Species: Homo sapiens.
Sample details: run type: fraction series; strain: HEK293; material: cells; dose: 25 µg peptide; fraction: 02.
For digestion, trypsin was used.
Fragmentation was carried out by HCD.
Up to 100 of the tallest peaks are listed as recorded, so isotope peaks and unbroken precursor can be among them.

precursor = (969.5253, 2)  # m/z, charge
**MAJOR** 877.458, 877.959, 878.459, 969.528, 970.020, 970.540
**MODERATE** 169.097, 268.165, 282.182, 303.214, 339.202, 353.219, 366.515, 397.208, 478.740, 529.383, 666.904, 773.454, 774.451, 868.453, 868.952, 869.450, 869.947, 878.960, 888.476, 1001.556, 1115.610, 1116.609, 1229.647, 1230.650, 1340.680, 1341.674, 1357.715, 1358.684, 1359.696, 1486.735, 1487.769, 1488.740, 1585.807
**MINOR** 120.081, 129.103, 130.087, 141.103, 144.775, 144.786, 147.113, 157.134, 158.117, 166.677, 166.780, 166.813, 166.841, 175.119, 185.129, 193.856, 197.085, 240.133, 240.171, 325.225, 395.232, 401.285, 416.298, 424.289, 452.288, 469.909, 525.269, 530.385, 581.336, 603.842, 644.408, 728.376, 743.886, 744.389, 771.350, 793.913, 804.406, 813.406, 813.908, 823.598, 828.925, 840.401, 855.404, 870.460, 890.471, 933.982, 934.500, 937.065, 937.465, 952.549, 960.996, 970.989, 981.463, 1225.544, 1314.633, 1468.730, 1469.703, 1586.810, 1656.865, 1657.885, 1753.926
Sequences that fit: {"ALPAVQ[Deamidated]QNNLDEDLIRK": "55%", "ALPAVQQ[Deamidated]NNLDEDLIRK": "45%"}
Positional isomers that this scan does not fully resolve.
Taxon: Homo sapiens
Labelled peaks for the leading candidate: 129.103 is y_1-H2O, 130.087 is y_1-NH3, 141.103 is int. PA-CO, 147.113 is y_1, 157.134 is a_2, 169.097 is int. PA, 185.129 is b_2, 268.165 is int. PAV, 282.182 is b_3, 303.214 is y_2, 325.225 is a_4, 353.219 is b_4, 397.208 is int. PAVQ[Deamidated], 416.298 is y_3, 424.289 is a_5, 452.288 is b_5, 525.269 is int. PAVQ[Deamidated]Q, 529.383 is y_4, 530.385 is y_4 isotope, 581.336 is b_6, 644.408 is y_5, 743.886 is y_12^2+, 744.389 is y_12^2+ isotope, 773.454 is y_6, 774.451 is y_6 isotope, 828.925 is y_14^2+, 868.453 is y_15-H2O^2+, 868.952 is y_15-NH3^2+, 869.450 is y_15-NH3^2+ isotope, 869.947 is y_15-NH3^2+ 2nd isotope, 877.458 is y_15^2+, 877.959 is y_15^2+ isotope, 878.459 is y_15^2+ 2nd isotope, 878.960 is y_15^2+ 3rd isotope, 888.476 is y_7, 933.982 is y_16^2+, 937.465 is b_9, 960.996 is prec-NH3^2+, 1001.556 is y_8, 1115.610 is y_9, 1116.609 is y_9 isotope, 1229.647 is y_10, 1230.650 is y_10 isotope, 1340.680 is y_11-NH3, 1341.674 is y_11-NH3 isotope, 1357.715 is y_11, 1468.730 is y_12-H2O, 1469.703 is y_12-NH3, 1486.735 is y_12, 1585.807 is y_13, 1586.810 is y_13 isotope, 1656.865 is y_14, 1753.926 is y_15